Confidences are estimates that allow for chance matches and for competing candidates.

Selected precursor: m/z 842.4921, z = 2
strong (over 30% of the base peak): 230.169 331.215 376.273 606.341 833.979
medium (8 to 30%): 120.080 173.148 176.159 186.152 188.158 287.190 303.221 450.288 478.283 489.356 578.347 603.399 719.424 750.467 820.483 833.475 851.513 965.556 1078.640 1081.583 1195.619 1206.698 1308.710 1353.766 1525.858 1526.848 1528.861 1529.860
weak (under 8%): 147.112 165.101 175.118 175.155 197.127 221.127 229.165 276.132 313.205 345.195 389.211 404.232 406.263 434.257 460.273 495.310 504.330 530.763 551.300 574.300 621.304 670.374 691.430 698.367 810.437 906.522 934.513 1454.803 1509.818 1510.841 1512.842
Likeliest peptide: (tmt)-TFQINTFNLK(tmt)
Match probability: 99%
Other candidates: none found
Modifications: a TMT 6/10/11-plex tag on the N-terminus and a TMT 6/10/11-plex tag on K10; Mass error: -3.9 ppm; Matched intensity: 66%; Cleavages seen: 9 of 9; From protein: Lysosome-associated membrane glycoprotein 2 (Lamp2, P17046); Residues the ladder does not order: none
Ions assigned:
ion	m/z
y1	376.273
y2	489.356
y3	603.399
y4	750.467
y5	851.513
y6	965.556
y7	1078.640
y8	1206.698
y9	1353.766
b1	331.215
b2	478.283
b3	606.341
b4	719.424
b6	934.513
b7	1081.583
b8	1195.619
b9	1308.710
b2-18	460.273
a1	303.221
a2	450.288
a3	578.347
a4	691.430
a6	906.522
parent-17^2+	833.979
internal FQ	276.132
F immonium	120.080
tag ion	230.169

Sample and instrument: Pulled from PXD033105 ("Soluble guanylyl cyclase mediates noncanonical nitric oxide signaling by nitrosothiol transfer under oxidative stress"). The study covers Mus musculus and Rattus norvegicus. Protease: trypsin. Run on Q Exactive HF.